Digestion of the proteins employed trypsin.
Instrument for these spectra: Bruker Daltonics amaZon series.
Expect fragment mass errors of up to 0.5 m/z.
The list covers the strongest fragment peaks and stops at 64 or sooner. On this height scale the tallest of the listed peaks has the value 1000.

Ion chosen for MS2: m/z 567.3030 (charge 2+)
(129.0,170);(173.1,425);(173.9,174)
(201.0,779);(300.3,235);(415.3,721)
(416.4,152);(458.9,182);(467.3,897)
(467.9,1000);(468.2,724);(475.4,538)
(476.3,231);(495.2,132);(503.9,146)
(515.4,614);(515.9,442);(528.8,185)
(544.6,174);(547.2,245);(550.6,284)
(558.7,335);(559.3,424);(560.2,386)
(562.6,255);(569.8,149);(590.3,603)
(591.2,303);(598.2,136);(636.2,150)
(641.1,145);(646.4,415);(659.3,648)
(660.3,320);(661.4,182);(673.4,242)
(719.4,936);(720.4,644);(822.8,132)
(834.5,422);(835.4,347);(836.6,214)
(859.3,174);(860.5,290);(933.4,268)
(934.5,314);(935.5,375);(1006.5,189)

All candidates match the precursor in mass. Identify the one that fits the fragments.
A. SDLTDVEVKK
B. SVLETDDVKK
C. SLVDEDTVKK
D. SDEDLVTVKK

Choice C (SLVDEDTVKK). Ion matches (b and y): 1 for A, 3 for B, 12 for C and 4 for D.

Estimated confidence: 99%
Peak identities:
y1-H2O 129.0
a2 173.1
b2 201.0
b3 300.3
b4 415.3
b4 iso1 416.4
y8^2 467.3
y4 475.4
y4 iso1 476.3
y5 590.3
y5 iso1 591.2
b6-H2O 641.1
b6 659.3
b6 iso1 660.3
y6 719.4
y7 834.5
b8 859.3
y8 933.4